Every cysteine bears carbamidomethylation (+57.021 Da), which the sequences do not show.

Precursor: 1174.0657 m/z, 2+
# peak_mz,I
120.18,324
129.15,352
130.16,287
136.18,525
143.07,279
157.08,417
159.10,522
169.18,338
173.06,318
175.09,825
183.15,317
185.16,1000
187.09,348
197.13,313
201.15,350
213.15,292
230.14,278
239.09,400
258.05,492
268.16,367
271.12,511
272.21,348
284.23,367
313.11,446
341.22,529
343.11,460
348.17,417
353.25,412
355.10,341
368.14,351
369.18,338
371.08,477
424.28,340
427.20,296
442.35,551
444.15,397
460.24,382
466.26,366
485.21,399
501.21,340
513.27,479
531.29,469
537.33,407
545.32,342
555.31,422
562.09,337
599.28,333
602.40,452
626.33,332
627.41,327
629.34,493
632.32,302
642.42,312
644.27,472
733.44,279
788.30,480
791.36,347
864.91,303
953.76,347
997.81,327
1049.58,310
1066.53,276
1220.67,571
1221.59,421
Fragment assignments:
| m/z | ion |
|---|---|
| 175.09 | y1 |
| 632.32 | y4 |
| 733.44 | y5 |
| 1220.67 | y9 |
| 185.16 | b2 |
| 644.27 | b7 |
| 268.16 | b3-H2O |
| 555.31 | b6-H2O |
| 626.33 | b7-H2O |
| 258.05 | a3 |
| 157.08 | a2 or y1-H2O |
| 120.18 | immonium F |
| 136.18 | immonium Y |
| 159.10 | immonium W |
| 1221.59 | y9+i |
Proposed peptides:
#1 IATETGAPVTWTEEQTYFFR [0.90]
Mods: none | Elemental formula: C108H155N25O34 | Mass error: +0.0 ppm | Explained intensity: 28% | Protein match: Methionine--tRNA ligase (metG, I7FSA8) | Residues: 148-167 | Order not fixed by the main ion series: I1-A2, T3-A7, P8-W11, T12-Q15, Y17-F19

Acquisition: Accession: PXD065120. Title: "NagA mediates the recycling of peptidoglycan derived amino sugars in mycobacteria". The analysed material came from Mycolicibacterium smegmatis. Experimental condition: material: whole cells; medium: Middlebrook 7H9; time: mid-exponential phase (OD600 0.8); genotype: wild type. The proteins had been digested by trypsin. Mass spectrometer: Orbitrap Fusion. Fragment m/z values are accurate only to about 0.5.